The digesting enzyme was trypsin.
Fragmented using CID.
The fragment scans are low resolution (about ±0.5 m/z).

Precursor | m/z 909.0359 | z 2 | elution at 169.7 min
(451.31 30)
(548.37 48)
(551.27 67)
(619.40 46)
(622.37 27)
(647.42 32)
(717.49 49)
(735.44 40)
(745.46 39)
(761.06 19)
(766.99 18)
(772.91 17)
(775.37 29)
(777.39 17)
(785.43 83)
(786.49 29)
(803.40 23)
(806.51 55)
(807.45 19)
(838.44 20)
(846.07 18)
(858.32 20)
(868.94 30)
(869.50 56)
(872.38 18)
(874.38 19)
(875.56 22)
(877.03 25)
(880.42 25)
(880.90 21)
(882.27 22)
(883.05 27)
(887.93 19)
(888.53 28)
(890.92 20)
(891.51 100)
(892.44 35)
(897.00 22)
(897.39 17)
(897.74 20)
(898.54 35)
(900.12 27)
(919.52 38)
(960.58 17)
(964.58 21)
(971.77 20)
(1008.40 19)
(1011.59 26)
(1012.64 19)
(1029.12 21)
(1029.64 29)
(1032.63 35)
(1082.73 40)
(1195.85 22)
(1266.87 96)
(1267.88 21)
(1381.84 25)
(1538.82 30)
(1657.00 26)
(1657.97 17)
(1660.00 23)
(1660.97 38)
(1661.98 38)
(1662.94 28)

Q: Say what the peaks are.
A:
- b2, 551.27
- b3, 622.37
- b4-H2O, 717.49
- b4, 735.44
- y8, 785.43
- y8 isotope, 786.49
- b5, 806.51
- b5 isotope, 807.45
- a6, 891.51
- y9, 898.54
- p-H2O++, 900.12
- b6, 919.52
- y10, 1011.59
- y10 isotope, 1012.64
- b7, 1032.63
- y11, 1082.73
- y12, 1195.85
- y13, 1266.87
- y13 isotope, 1267.88
- y14, 1381.84

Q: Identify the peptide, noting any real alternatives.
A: (+304.21)-MDALALLGGLVNVAR [0.99]

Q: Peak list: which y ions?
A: y8, y9, y10, y11, y12, y13 and y14.

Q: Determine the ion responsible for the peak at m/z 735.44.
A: Identity of m/z 735.44: b4 - the first 4 residues (MDAL), charge 1+.

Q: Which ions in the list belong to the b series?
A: b2, b3, b4, b5, b6 and b7.